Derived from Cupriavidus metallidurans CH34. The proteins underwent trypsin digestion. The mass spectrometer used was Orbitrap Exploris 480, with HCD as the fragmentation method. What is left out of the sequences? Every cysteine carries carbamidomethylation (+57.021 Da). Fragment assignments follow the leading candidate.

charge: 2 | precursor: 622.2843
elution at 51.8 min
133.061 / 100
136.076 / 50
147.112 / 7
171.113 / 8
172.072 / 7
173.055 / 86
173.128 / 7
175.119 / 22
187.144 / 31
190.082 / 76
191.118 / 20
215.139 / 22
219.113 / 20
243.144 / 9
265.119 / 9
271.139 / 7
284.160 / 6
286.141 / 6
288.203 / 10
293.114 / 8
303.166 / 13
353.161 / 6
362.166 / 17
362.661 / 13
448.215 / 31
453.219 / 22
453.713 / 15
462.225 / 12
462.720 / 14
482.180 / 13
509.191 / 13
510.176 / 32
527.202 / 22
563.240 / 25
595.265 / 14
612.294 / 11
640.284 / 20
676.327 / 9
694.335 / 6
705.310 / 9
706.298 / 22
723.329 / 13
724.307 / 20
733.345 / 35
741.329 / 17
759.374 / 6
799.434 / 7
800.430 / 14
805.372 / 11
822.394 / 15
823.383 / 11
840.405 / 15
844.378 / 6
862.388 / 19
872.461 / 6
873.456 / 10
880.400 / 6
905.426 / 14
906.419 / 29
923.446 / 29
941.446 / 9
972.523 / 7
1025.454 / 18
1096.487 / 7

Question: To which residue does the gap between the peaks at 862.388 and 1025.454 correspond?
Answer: A difference of 163.066 is observed; it matches tyrosine (Y), residue mass 163.063.

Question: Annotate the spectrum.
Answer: 175.119 -> y1 +R, 448.215 -> y4 +SAD, 563.240 -> y5 +N[Deamidated], 676.327 -> y6 +L, 733.345 -> y7 +G, 862.388 -> y8 +E, 1025.454 -> y9 +Y, 1096.487 -> y10 +A, 219.113 -> b2 +FA, 844.378 -> y8-18, 191.118 -> a2, 286.141 -> int GLN[Deamidated], 136.076 -> imm. Y

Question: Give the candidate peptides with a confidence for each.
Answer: FAYEGLN[Deamidated]SADR - near certain

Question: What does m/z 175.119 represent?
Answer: Peak m/z 175.119 -> y1: the last residue (R), charge 1+.

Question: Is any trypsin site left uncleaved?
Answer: It has none.

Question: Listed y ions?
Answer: y1, y4, y5, y6, y7, y8, y9 and y10.

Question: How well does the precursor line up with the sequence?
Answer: Taking 622.2831 as the calculated m/z, the error equals +1.9 ppm.